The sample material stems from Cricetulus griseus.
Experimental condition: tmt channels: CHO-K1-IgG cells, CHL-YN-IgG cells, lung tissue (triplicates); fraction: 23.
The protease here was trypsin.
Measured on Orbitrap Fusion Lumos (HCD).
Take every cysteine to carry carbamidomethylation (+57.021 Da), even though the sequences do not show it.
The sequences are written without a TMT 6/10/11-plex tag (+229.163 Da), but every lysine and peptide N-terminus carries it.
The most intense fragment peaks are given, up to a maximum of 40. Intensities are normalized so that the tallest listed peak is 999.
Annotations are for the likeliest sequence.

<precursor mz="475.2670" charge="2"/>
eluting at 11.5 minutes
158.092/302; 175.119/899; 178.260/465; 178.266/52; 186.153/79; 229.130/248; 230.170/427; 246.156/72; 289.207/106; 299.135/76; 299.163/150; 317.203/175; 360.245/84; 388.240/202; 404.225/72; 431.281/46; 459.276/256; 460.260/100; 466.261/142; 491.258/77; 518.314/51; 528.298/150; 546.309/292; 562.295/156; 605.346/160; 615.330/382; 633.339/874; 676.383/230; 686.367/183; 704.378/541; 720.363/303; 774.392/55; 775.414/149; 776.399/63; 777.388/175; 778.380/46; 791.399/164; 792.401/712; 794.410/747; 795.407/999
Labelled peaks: [(175.12, "y1 +R"), (246.16, "y2 +A"), (404.23, "y4 +SA"), (491.26, "y5 +S"), (562.30, "y6 +A"), (317.20, "b1 +S"), (388.24, "b2 +A"), (459.28, "b3 +A"), (546.31, "b4 +S"), (633.34, "b5 +S"), (704.38, "b6 +A"), (775.41, "b7 +A"), (158.09, "y1-NH3"), (229.13, "y2-NH3"), (528.30, "b4-H2O"), (615.33, "b5-H2O"), (686.37, "b6-H2O"), (289.21, "a1"), (360.25, "a2"), (431.28, "a3"), (518.31, "a4"), (605.35, "a5"), (676.38, "a6"), (466.26, "parent-H2O^2+"), (230.17, "intact tag")]
Suggested sequence: SAASSAAR
ID confidence: 0.99
Modifications: only the fixed ones
Elemental formula: C35[13C]4H69N12[15N]O14
Mass error: +0.3 ppm
Intensity explained: 60%
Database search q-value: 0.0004
Neutral mass: 948.519 Da
Order not shown by the fragments: none